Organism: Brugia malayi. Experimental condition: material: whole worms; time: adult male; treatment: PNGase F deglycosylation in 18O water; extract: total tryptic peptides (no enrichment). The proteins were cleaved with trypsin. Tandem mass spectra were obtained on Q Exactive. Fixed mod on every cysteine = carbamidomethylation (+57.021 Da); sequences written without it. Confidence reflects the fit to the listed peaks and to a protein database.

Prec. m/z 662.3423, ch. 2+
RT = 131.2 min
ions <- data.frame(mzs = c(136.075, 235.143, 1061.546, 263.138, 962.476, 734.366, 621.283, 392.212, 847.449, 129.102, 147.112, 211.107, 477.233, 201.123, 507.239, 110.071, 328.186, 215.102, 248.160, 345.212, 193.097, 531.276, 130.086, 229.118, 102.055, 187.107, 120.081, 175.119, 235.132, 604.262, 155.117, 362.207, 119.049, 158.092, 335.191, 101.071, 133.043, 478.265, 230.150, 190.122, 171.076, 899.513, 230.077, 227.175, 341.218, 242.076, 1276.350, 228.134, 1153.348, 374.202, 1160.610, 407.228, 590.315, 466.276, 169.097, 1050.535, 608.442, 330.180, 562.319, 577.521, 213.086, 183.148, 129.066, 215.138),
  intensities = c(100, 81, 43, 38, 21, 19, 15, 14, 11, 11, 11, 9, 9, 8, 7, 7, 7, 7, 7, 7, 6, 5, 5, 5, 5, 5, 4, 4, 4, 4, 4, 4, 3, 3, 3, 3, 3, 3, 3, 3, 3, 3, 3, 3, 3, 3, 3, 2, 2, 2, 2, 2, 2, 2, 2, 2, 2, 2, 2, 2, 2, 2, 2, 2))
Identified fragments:
129.102 y1-H2O
130.086 y1-NH3
136.075 immonium Y
147.112 y1
187.107 internal VD-CO
201.123 internal DI-CO
215.102 internal VD
227.175 internal IL
228.134 internal LN
229.118 internal DI
230.077 internal ND
230.150 y2-H2O
235.143 a2
248.160 y2
263.138 b2
328.186 internal VDI
335.191 y3
341.218 internal ILN
362.207 b3
374.202 y4-H2O
392.212 y4
477.233 b4
507.239 y5
531.276 y10++
562.319 a5
590.315 b5
621.283 y6
734.366 y7
847.449 y8
962.476 y9
1061.546 y10
1160.610 y11
Best hit: YVVDILNDGSTK (prob. 99%)
Calculated monoisotopic mass: 1322.6718 Da
Error: -1.3 ppm
Cleavages seen: 11 of 11
Source protein: Prion-like-, putative (Bma-ketn-1, A0A4E9FQM8)
Precursor neutral mass: 1322.670 Da
Residues whose order the peaks leave open: none